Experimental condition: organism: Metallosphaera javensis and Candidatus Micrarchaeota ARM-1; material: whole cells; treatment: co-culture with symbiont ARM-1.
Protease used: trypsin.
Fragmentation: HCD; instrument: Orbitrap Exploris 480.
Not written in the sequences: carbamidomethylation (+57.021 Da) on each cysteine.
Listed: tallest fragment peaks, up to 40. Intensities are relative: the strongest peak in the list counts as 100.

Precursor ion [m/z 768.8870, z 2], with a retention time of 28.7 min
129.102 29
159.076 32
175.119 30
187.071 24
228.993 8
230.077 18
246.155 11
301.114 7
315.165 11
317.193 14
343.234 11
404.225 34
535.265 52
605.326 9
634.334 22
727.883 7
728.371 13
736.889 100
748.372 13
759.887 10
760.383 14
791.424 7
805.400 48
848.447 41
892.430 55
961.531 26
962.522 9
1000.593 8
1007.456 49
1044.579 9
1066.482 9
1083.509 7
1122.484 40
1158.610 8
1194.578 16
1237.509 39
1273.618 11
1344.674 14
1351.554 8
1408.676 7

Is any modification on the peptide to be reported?
Yes, namely oxidation on M5.

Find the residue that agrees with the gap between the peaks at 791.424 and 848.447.
It works out to 57.023, which fits glycine (G) (residue mass 57.021).

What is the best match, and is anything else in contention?
1. KADNM[+15.9949]IGSVTSIER - firm, 99%

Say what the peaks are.
175.119 y1; 315.165 b3; 605.326 y5; 736.889 precursor-CH4SO 2+; 759.887 precursor-H2O 2+; 760.383 precursor-H2O 2+ isotope; 791.424 y7; 848.447 y8; 961.531 y9; 1158.610 y11-CH4SO; 1344.674 y13-CH4SO; 1408.676 y13
Likely interfering peptide: DANDDDSGNVMSAAR (2+), giving 187.071 b2; 246.155 y2; 301.114 b3; 317.193 y3; 404.225 y4; 535.265 y5; 634.334 y6; 748.372 y7; 805.400 y8; 892.430 y9; 1007.456 y10; 1122.484 y11; 1237.509 y12; 1351.554 y13